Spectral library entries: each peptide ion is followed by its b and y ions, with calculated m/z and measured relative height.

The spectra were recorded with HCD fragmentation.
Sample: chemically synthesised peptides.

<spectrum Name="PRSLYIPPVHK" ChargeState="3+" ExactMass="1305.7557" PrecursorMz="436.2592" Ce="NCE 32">
<mz>147.113 171.100 227.642 240.650 254.161 284.172 289.176 309.174 341.193 383.240 414.242 454.277 480.293 512.303 577.346 617.341 690.430 730.425</mz>
<RelativeIntensity>37 4 14 14 28 199 151 28 35 36 6 265 268 4 710 999 10 170</RelativeIntensity>
<ann>"y1" "b3^2" "b4^2" "y4^2" "b2" "y2" "y5^2" "b5^2" "b3" "y3" "b7^2" "b4" "y4" "b9^2" "y5" "b5" "y6" "b6"</ann>
</spectrum>

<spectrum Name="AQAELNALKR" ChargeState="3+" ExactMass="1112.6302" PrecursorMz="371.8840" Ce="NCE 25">
<mz>175.119 200.103 208.653 244.171 271.140 301.193 303.214 357.735 416.298 422.256 457.775 487.335 521.804 601.378 714.462 843.505</mz>
<RelativeIntensity>130 283 5 27 23 95 74 376 123 216 999 194 36 353 304 36</RelativeIntensity>
<ann>"y1" "b2" "y3^2" "y4^2" "b3" "y5^2" "y2" "y6^2" "y3" "y7^2" "y8^2" "y4" "y9^2" "y5" "y6" "y7"</ann>
</spectrum>

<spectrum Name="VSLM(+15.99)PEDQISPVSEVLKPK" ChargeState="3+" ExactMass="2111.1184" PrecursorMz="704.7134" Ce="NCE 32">
<mz>147.113 187.108 244.166 300.192 372.261 447.227 498.808 542.324 584.413 800.488 833.457 899.556 916.408 996.609 1083.641</mz>
<RelativeIntensity>672 279 944 265 239 470 211 213 197 538 999 245 312 660 424</RelativeIntensity>
<ann>"y1" "b2" "y2" "b3" "y3" "b4" "y9^2" "y10^2" "y5" "y7" "y15^2" "y8" "b8" "y9" "y10"</ann>
</spectrum>

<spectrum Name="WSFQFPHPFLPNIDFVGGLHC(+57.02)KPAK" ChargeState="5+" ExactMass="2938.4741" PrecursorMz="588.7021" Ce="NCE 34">
<mz>147.113 218.150 274.119 304.169 315.203 370.697 405.222 421.187 427.239 443.298 455.750 484.261 533.795 549.246 587.777 589.319 603.328 607.329 638.342 644.319 664.843 696.314 721.385 740.387 749.867 778.406 826.932 853.471 910.493 930.426 967.514 1015.502 1066.583 1287.631</mz>
<RelativeIntensity>159 39 232 24 287 109 14 33 26 58 74 612 458 40 82 999 150 453 27 165 417 42 71 190 62 27 39 35 51 27 232 84 43 66</RelativeIntensity>
<ann>"y1" "y2" "b2" "y8^3" "y3" "y6^2" "y11^3" "b3" "y7^2" "y4" "y8^2" "y9^2" "y10^2" "b4" "b9^2" "y16^3" "y5" "y11^2" "y17^3" "b10^2" "y12^2" "b5" "y13^2" "y6" "b12^2" "y14^2" "y15^2" "y7" "y8" "b7" "y9" "b17^2" "y10" "b10"</ann>
</spectrum>

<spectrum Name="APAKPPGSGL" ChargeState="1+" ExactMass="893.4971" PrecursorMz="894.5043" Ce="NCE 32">
<mz>169.097 240.134 368.229 430.230 465.282 527.282 655.377 706.388</mz>
<RelativeIntensity>39 28 39 88 61 999 44 24</RelativeIntensity>
<ann>"b2" "b3" "b4" "y5" "b5" "y6" "y7" "b8"</ann>
</spectrum>

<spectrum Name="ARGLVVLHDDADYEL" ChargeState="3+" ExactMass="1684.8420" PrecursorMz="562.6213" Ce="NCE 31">
<mz>132.102 228.146 261.145 355.240 398.251 423.769 481.283 497.319 538.796 574.315 596.388 631.828 709.472 713.360 777.881 846.531 961.558 1076.585 1262.649</mz>
<RelativeIntensity>214 7 11 2 10 37 59 31 122 92 55 999 92 179 171 27 6 5 13</RelativeIntensity>
<ann>"y1" "b2" "y2" "b7^2" "b4" "b8^2" "b9^2" "b5" "b10^2" "b11^2" "b6" "b12^2" "b7" "b13^2" "b14^2" "b8" "b9" "b10" "b12"</ann>
</spectrum>

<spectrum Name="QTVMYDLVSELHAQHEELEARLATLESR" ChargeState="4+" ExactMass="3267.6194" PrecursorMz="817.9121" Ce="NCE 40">
<mz>175.119 230.114 262.151 329.182 391.194 504.278 508.796 629.859 664.008 676.362 694.381 758.902 789.446 827.431 891.461 926.979 995.509 1016.585 1052.051 1160.088</mz>
<RelativeIntensity>754 343 999 176 85 73 300 95 97 149 62 113 177 214 127 422 201 65 88 145</RelativeIntensity>
<ann>"y1" "b2" "y2" "b3" "y3" "y4" "y9^2" "y11^2" "y17^3" "y6" "y12^2" "y13^2" "y7" "y14^2" "y15^2" "y16^2" "y17^2" "y9" "y18^2" "y20^2"</ann>
</spectrum>

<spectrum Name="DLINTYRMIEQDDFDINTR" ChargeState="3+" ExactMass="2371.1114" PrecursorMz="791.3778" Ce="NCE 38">
<mz>175.119 229.118 276.167 342.202 390.210 503.294 618.321 765.389 876.457 880.416 908.420 958.944 995.443 1015.965 1072.507 1123.501 1249.625 1252.544</mz>
<RelativeIntensity>399 742 126 110 137 999 278 551 189 417 210 200 191 421 180 128 62 127</RelativeIntensity>
<ann>"y1" "b2" "y2" "b3" "y3" "y4" "y5" "y6" "b7" "y7" "y14^2" "y15^2" "y8" "y16^2" "y17^2" "y9" "b10" "y10"</ann>
</spectrum>

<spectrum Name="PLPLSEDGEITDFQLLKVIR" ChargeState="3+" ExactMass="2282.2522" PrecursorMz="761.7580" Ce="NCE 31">
<mz>175.119 211.144 288.203 308.197 314.729 371.271 387.271 421.281 435.300 508.313 508.834 515.366 566.348 616.872 628.450 637.356 673.414 737.935 741.535 752.383 766.446 823.959 869.593 888.481 931.997 938.447 988.539 1016.661 1037.065 1051.531 1093.607 1131.688 1232.736 1267.605 1345.820 1474.863 1531.884 1646.911</mz>
<RelativeIntensity>207 999 101 83 14 32 193 57 28 25 172 220 39 132 221 13 116 51 194 23 215 178 118 154 847 62 230 139 912 24 32 114 195 27 92 17 46 22</RelativeIntensity>
<ann>"y1" "b2" "y2" "b3" "y5^2" "y6^2" "y3" "b4" "y7^2" "b5" "y8^2" "y4" "y9^2" "y10^2" "y5" "b6" "y11^2" "y12^2" "y6" "b7" "y13^2" "y14^2" "y7" "y15^2" "y16^2" "b9" "y17^2" "y8" "y18^2" "b10" "y19^2" "y9" "y10" "b12" "y11" "y12" "y13" "y14"</ann>
</spectrum>

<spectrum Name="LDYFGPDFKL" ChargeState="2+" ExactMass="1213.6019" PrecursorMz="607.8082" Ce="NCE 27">
<mz>132.102 229.118 260.197 338.687 392.182 407.265 412.221 493.753 522.292 539.250 551.266 596.271 619.345 676.366 808.351 823.435 955.420 986.498 1083.515 1101.525</mz>
<RelativeIntensity>35 393 117 6 386 144 14 148 11 57 19 39 233 999 30 638 42 608 31 374</RelativeIntensity>
<ann>"y1" "b2" "y2" "y6^2" "b3" "y3" "y7^2" "y8^2" "y4" "b4" "y9^2" "b5" "y5" "y6" "b7" "y7" "b8" "y8" "b9" "y9"</ann>
</spectrum>